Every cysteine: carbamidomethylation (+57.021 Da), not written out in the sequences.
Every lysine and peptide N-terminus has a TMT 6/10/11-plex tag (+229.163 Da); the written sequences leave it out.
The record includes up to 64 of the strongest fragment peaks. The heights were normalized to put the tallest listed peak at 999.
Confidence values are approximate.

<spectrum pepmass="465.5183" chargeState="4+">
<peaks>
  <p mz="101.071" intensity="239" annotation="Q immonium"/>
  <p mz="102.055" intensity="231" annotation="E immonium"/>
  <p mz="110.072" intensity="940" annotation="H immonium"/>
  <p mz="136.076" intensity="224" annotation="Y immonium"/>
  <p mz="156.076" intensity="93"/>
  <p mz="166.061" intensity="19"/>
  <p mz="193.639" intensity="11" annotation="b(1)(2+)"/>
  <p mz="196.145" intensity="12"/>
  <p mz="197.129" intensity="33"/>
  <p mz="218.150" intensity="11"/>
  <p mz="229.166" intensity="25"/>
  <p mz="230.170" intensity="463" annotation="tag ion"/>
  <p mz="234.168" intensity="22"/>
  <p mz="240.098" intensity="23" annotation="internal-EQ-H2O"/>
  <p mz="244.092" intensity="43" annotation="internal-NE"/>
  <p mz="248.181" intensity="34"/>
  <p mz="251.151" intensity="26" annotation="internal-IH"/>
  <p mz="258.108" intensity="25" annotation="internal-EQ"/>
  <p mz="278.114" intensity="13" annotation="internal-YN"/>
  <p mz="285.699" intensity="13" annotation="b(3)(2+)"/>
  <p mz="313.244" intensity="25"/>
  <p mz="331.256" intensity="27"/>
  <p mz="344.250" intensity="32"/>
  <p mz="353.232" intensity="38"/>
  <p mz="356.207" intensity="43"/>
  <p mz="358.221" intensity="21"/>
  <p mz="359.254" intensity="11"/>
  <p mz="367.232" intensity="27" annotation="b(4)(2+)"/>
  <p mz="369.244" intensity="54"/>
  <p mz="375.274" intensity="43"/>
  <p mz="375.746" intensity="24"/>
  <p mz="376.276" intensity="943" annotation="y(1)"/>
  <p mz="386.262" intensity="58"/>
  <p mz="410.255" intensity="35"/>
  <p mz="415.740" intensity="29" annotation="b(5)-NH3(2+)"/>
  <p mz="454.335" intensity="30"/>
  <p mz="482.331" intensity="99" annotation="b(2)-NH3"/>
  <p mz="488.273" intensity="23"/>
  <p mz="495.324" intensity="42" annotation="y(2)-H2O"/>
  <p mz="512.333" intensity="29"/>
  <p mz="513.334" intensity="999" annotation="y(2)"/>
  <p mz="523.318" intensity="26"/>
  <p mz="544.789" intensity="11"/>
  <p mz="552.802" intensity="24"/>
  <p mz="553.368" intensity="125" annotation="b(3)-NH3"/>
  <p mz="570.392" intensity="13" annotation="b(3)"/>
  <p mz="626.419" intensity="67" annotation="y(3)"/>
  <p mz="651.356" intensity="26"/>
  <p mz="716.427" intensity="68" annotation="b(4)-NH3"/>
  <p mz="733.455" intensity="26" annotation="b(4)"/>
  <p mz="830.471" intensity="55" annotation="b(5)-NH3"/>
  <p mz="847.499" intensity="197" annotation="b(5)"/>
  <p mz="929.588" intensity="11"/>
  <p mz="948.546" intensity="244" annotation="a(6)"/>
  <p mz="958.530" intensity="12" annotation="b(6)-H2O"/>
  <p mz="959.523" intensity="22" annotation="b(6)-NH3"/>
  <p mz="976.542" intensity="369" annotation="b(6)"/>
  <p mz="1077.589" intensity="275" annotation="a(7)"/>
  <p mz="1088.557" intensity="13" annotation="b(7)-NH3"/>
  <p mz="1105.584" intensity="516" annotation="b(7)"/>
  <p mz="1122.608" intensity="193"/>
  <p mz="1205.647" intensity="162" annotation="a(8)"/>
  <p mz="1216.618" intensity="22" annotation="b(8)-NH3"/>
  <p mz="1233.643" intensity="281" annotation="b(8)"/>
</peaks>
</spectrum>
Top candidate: RLAYNEEQIHK
Reliability: near certain
Other contenders: none found
Modified residues: only the fixed ones
Elemental formula: C77[13C]8H137N21[15N]2O23
Theoretical neutral mass: 1858.0467 Da
Mass error: -1.4 ppm
Share of listed intensity explained: 87%
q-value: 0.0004
Species: Homo sapiens
Residues the ladder does not order: L2-A3

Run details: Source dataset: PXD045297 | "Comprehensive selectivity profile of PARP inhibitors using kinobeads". Organism of origin: Homo sapiens. Experimental condition: material: lysate mix of HEK293, K-562, HepG2 cells and placenta; method: kinobeads pull-down, TMT labelled. Peptides were produced with trypsin as the protease.